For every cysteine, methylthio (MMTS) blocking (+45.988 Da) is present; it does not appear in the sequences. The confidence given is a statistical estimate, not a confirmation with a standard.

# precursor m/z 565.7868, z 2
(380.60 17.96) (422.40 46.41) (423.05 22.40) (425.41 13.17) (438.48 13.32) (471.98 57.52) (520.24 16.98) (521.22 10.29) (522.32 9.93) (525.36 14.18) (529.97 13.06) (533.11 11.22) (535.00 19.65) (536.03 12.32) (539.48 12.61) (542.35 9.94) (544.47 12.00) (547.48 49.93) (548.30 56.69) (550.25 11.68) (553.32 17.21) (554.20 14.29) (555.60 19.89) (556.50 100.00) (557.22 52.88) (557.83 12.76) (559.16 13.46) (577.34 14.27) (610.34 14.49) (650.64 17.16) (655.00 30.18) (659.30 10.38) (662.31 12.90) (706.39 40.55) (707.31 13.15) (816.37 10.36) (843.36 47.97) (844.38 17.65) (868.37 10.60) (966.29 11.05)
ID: STVHEETSLK
Certainty: 99%
Mass error: -2.2 ppm | Bond coverage: 4 of 9 | Protein's organism: Bemisia tabaci | Measured neutral mass: 1129.559 Da
Fragment matches:
ion	m/z
parent-H2O(2+)	556.50
y(8)(2+)	471.98
y(7)	843.36
y(7)(2+)	422.40
y(6)	706.39
y(7) 13C	844.38
y(5)	577.34
b(4)	425.41
y(6) 13C	707.31

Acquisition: The sample analysed here came from Bemisia tabaci. Adults ground in liquid nitrogen, TCA-acetone precipitation, urea solubilisation, DTT reduction, MMTS blocking, trypsin digestion, SPE desalting; nanoLC C18 on LTQ Orbitrap Velos, top-10 DDA, triplicate injections with blanks. The sample: material: whole adult insects; medium: cotton seedlings. Cleavage enzyme: trypsin. The measurements were made on LTQ Orbitrap Velos. Fragment m/z values are accurate only to about 0.5.